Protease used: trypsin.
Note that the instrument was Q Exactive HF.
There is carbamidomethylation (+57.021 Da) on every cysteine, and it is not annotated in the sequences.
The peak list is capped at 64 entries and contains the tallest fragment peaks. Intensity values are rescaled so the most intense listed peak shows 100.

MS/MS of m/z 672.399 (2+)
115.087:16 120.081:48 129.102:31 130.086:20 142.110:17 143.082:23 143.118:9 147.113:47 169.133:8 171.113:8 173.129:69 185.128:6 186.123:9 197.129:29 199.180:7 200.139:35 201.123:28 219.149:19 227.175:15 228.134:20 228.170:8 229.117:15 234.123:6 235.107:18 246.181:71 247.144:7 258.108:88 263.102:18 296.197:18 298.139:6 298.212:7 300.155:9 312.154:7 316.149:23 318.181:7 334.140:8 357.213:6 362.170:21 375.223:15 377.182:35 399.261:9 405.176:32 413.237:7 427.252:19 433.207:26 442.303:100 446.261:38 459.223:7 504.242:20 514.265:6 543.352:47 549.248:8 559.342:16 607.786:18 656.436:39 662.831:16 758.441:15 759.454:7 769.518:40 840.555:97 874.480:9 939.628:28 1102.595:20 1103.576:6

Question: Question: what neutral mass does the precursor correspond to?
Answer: With 1.00728 as the proton mass, (m/z − 1.00728) × 2 = 1342.783 Da.

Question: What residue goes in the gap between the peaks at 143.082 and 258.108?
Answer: Peak-to-peak difference 115.026; matches aspartate (D), residue mass 115.027.

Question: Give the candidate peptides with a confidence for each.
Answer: AADFVALLTPVVK, 99%

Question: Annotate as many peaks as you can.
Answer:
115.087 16 a2
120.081 48 immonium F
129.102 31 y1-H2O
130.086 20 y1-NH3
142.110 17 unknown
143.082 23 b2
143.118 9 int VA-CO
147.113 47 y1
169.133 8 int PV-CO
171.113 8 int VA
173.129 69 unknown
185.128 6 int AL
186.123 9 unknown
197.129 29 int PV
199.180 7 int LL-CO
200.139 35 unknown
201.123 28 unknown
219.149 19 int FV-CO
227.175 15 int LL
228.134 20 unknown
228.170 8 y2-H2O
229.117 15 unknown
234.123 6 unknown
235.107 18 int DF-CO
246.181 71 y2
247.144 7 int FV
258.108 88 b3
263.102 18 int DF
296.197 18 int PVV
298.139 6 unknown
298.212 7 int ALL
300.155 9 unknown
312.154 7 unknown
316.149 23 unknown
318.181 7 int FVA
334.140 8 int ADF
357.213 6 unknown
362.170 21 int DFV
375.223 15 unknown
377.182 35 a4
399.261 9 int ALLT
405.176 32 b4
413.237 7 unknown
427.252 19 unknown
433.207 26 int ADFV
442.303 100 y4
446.261 38 unknown
459.223 7 unknown
504.242 20 b5
514.265 6 unknown
543.352 47 y5
549.248 8 unknown
559.342 16 unknown
607.786 18 unknown
656.436 39 y6
662.831 16 unknown
758.441 15 unknown
759.454 7 unknown
769.518 40 y7
840.555 97 y8
874.480 9 unknown
939.628 28 y9
1102.595 20 unknown
1103.576 6 unknown

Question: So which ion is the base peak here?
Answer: m/z 442.303 represents y4, namely the last 4 residues (PVVK), charge 1+.

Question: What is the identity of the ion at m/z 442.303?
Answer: m/z 442.303 is y4: the last 4 residues (PVVK), charge 1+.